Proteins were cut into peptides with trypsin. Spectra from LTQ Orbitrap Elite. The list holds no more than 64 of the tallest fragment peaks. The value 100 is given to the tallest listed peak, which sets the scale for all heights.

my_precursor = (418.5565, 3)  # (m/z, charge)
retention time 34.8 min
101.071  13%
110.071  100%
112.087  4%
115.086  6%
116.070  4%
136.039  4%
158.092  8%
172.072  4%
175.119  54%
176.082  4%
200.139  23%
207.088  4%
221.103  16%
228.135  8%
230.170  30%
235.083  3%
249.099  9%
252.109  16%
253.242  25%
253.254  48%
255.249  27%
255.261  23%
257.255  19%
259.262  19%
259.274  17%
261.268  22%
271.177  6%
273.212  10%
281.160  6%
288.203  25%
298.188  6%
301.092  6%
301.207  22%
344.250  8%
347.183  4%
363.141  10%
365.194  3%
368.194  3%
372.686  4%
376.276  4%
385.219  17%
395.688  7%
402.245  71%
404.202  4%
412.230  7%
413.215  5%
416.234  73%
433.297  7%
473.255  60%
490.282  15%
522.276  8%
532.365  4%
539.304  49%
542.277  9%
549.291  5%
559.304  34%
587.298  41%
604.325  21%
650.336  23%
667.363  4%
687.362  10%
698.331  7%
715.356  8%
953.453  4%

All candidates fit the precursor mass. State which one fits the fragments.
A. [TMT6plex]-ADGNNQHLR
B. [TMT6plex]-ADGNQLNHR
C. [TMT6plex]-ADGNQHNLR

Choice C ([TMT6plex]-ADGNQHNLR). Matching the b and y ions to the spectrum gives 8 for A, 9 for B and 11 for C.

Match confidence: 99%
Matched peaks: 101.071 is immonium Q, 110.071 is immonium H, 112.087 is immonium R-17, 158.092 is y1-17, 172.072 is int. GN, 175.119 is y1, 200.139 is int. NL-28, 228.135 is int. NL, 230.170 is intact tag, 252.109 is int. HN, 271.177 is y2-17, 273.212 is a1, 288.203 is y2, 301.207 is b1, 365.194 is int. HNL, 385.219 is y3-17, 402.245 is y3, 416.234 is b2, 473.255 is b3, 522.276 is y4-17, 539.304 is y4, 559.304 is a4, 587.298 is b4, 650.336 is y5-17, 667.363 is y5, 687.362 is a5, 698.331 is b5-17, 715.356 is b5, 953.453 is y8